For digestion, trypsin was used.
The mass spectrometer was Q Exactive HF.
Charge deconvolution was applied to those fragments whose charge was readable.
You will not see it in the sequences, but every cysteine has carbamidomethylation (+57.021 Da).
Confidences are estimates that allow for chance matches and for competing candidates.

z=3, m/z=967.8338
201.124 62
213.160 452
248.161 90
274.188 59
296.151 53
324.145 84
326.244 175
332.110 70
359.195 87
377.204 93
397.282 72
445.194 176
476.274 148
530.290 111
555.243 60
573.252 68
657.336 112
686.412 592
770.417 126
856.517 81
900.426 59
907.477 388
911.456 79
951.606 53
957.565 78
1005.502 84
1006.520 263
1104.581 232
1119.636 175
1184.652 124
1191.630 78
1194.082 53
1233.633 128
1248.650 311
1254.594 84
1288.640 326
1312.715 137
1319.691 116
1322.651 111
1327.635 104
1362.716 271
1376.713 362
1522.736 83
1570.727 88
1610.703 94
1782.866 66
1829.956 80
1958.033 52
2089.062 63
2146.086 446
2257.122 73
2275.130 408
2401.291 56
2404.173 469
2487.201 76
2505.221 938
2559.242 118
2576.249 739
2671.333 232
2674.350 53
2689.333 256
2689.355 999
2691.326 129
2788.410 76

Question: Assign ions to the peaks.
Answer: b2 = 213.16, b3 = 326.24, y7-NH3++ = 377.20, b4 = 397.28, int PVDAGD = 555.24, y6 = 657.34, y7 = 770.42, y8 = 907.48, y10 = 1119.64, y22-NH3++ = 1194.08, y24++ = 1288.64, y13 = 1362.72, b17 = 1782.87, y17 = 1829.96, y18 = 1958.03, y19 = 2089.06, y20 = 2146.09, y21-H2O = 2257.12, y21 = 2275.13, b22 = 2401.29, y22 = 2404.17, y23-H2O = 2487.20, y23 = 2505.22, y24-NH3 = 2559.24, y24 = 2576.25, y25-H2O = 2671.33, y25 = 2689.33, y26 = 2788.41

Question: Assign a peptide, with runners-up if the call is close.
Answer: LVLATEEGMQRPVDAGDIVHLRPAGQE (prob. 0.99)

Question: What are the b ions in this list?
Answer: b2, b3, b4, b17 and b22.

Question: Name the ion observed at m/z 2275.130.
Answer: That's y21 at m/z 2275.130, in other words the last 21 residues (EGMQRPVDAGDIVHLRPAGQE), charge 1+.